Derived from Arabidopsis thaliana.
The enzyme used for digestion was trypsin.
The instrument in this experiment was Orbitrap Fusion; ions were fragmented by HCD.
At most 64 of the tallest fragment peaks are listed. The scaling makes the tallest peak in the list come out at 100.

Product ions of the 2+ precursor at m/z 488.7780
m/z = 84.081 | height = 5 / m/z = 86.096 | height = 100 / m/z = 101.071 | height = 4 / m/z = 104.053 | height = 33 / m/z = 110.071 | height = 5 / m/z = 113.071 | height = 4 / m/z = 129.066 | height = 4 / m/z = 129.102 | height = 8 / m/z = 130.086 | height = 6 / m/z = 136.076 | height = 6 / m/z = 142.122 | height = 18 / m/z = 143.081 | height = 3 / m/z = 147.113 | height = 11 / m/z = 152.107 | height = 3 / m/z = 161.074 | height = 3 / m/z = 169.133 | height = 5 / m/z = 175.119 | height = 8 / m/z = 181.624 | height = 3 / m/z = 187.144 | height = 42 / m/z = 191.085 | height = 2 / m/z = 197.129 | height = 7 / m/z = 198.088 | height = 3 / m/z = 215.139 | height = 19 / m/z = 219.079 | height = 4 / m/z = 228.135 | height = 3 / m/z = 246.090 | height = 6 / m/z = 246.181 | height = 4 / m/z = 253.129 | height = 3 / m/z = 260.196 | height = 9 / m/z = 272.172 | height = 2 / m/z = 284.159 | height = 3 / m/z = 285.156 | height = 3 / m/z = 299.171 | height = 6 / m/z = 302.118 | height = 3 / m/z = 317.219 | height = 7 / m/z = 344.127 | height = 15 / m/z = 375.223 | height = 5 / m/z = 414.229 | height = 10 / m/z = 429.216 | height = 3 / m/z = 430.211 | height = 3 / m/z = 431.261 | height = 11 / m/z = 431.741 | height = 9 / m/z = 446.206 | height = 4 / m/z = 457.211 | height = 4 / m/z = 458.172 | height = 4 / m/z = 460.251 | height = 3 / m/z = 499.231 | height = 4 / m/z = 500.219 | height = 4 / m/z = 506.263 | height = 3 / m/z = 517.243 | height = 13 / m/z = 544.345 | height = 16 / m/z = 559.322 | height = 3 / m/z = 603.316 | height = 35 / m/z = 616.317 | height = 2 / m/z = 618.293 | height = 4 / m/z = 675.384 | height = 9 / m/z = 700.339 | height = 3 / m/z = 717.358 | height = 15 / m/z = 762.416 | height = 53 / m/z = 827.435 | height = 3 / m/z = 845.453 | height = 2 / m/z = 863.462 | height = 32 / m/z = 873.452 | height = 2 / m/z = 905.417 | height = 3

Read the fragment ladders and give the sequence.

Precursor neutral mass is 975.541 Da (m/z 488.7780, charge state 2+).

y series, read from the C-terminus, beginning at water plus a proton (19.018):
y1 147.113: +128.095 = K
y2 246.181: +99.068 = V
y3 317.219: +71.038 = A
y4 431.261: +114.042 = N
y5 544.345: +113.084 = L/I
y6 675.384: +131.039 = M
y7 762.416: +87.032 = S
y8 863.462: +101.046 = T
The whole peptide (MH+) lies 113.09 above the last y ion, matching L/I

ITSMLNAVK is the matched peptide, and its calculated mass is 975.542 Da. The steps do not tell L from I, so the letters chosen there are not shown by the ladders.

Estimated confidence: very strong, 99%
Ions assigned:
| m/z | ion |
|---|---|
| 147.113 | y1 |
| 246.181 | y2 |
| 317.219 | y3 |
| 431.261 | y4 |
| 544.345 | y5 |
| 675.384 | y6 |
| 762.416 | y7 |
| 863.462 | y8 |
| 215.139 | b2 |
| 129.102 | y1-H2O |
| 130.086 | y1-NH3 |
| 845.453 | y8-H2O |
| 197.129 | b2-H2O |
| 284.159 | b3-H2O |
| 187.144 | a2 |
| 191.085 | internal SM-CO |
| 219.079 | internal SM |
| 228.135 | internal LN |
| 285.156 | internal NAV |
| 299.171 | internal LNA |
| 430.211 | internal MLNA |
| 446.206 | internal SMLN |
| 84.081 | imm(K-NH3) |
| 86.096 | imm(L/I) |
| 104.053 | imm(M) |